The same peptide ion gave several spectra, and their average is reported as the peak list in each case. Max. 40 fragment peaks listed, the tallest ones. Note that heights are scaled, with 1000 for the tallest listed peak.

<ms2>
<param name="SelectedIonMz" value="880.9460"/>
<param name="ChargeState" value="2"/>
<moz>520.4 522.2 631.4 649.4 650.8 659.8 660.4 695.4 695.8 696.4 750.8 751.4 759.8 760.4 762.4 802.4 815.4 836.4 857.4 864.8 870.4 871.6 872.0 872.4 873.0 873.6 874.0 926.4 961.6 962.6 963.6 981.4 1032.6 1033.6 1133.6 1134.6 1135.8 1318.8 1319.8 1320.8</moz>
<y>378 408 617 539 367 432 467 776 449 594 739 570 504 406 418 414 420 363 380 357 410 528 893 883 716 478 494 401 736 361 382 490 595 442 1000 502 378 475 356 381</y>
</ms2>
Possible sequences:
* LEEAGGATAAQIEMNKK - 0.99
Chemical formula: C73H125N21O27S
Theoretical neutral mass: 1759.8774 Da
Bond coverage: 8 of 16
Identified fragments:
520.4: y4
649.4: y5
762.4: y6
961.6: y8
1032.6: y9
1133.6: y10
1318.8: y13
695.4: y14^2
872.0: precursor-H2O^2
962.6: y8 M+1
1033.6: y9 M+1
1134.6: y10 M+1
1319.8: y13 M+1

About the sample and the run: Species of origin: Danio rerio. The fragmentation method was CID. The fragment scans are low resolution (about ±0.5 m/z).